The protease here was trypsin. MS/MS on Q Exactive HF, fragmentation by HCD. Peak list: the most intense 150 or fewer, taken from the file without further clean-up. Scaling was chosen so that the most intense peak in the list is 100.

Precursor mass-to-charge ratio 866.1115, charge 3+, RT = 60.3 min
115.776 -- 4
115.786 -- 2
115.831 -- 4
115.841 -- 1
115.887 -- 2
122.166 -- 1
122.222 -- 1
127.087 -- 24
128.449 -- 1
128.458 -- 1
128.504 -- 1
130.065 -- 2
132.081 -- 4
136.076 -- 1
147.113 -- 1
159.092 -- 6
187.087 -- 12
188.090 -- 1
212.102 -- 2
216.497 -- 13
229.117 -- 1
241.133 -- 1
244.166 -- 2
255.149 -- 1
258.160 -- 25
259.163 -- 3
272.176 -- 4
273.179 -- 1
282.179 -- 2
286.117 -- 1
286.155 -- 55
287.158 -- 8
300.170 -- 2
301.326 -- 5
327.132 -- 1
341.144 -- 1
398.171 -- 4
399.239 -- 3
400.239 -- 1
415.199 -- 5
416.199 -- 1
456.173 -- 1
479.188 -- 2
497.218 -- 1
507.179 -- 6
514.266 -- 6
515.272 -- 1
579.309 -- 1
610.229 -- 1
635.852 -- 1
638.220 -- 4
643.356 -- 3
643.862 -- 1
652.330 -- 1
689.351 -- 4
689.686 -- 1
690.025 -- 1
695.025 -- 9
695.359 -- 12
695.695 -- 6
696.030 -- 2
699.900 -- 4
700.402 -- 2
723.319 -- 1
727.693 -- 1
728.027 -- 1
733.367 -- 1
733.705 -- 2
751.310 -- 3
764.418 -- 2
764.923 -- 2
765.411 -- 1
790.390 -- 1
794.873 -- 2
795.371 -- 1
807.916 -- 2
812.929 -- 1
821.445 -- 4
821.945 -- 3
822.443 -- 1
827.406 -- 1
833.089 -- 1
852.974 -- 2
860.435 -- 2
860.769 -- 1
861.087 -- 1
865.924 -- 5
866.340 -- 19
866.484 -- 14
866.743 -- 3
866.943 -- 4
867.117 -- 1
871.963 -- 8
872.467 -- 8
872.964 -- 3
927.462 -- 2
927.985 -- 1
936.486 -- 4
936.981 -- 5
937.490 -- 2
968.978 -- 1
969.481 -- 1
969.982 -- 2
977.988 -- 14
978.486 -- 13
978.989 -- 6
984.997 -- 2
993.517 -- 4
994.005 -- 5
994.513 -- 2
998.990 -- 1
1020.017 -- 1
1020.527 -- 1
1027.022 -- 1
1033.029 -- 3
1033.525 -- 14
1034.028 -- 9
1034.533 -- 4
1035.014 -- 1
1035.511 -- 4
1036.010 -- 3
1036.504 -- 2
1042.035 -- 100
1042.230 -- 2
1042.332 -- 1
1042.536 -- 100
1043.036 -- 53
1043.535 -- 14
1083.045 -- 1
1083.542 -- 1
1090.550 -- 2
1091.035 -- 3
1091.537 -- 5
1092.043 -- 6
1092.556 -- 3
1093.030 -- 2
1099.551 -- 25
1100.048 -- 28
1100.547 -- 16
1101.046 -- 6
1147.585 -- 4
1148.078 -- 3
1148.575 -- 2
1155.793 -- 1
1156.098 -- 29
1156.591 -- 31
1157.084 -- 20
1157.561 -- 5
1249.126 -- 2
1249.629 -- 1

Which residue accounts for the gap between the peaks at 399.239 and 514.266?
The gap comes to 115.027. The residue that fits is aspartate (D), residue mass 115.027.

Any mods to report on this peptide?
No reportable modification.

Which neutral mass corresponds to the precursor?
From (m/z − 1.00728) × 3 we get 2595.313 Da.

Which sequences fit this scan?
VWLDPNETNEIANANSRQQIRK, probability 99%

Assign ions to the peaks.
147.113 (y1), 159.092 (immonium W), 212.102 (int(PN)), 229.117 (int(LD)), 258.160 (a2), 259.163 (a2 13C), 272.176 (int(WL-CO)), 273.179 (int(WL-CO) 13C), 286.155 (b2), 287.158 (b2 13C), 300.170 (int(WL)), 327.132 (int(DPN)), 341.144 (int(PNE)), 399.239 (b3), 400.239 (b3 13C), 415.199 (int(WLD)), 416.199 (int(WLD) 13C), 456.173 (int(DPNE)), 514.266 (b4), 515.272 (b4 13C), 643.356 (y11^2), 643.862 (y11^2 13C), 699.900 (y12^2), 700.402 (y12^2 13C), 733.367 (y19^3), 733.705 (y19^3 13C), 764.418 (y13^2), 764.923 (y13^2 13C), 812.929 (y14-NH3^2), 821.445 (y14^2), 821.945 (y14^2 13C), 822.443 (y14^2 13C2), 833.089 (y21^3), 860.435 (p-NH3^3), 860.769 (p-NH3^3 13C), 871.963 (y15^2), 872.467 (y15^2 13C), 872.964 (y15^2 13C2), 927.985 (y16-NH3^2), 936.486 (y16^2), 936.981 (y16^2 13C), 937.490 (y16^2 13C2), 984.997 (y17-NH3^2), 993.517 (y17^2), 1033.029 (y18-H2O^2), 1033.525 (y18-NH3^2), 1034.028 (y18-NH3^2 13C), 1034.533 (y18-NH3^2 13C2), 1042.035 (y18^2), 1042.536 (y18^2 13C), 1043.036 (y18^2 13C2), 1043.535 (y18^2 13C3), 1090.550 (y19-H2O^2), 1099.551 (y19^2), 1100.048 (y19^2 13C), 1100.547 (y19^2 13C2), 1101.046 (y19^2 13C3), 1147.585 (y20-NH3^2), 1148.078 (y20-NH3^2 13C), 1148.575 (y20-NH3^2 13C2), 1156.098 (y20^2), 1156.591 (y20^2 13C), 1157.084 (y20^2 13C2), 1249.126 (y21^2), 1249.629 (y21^2 13C)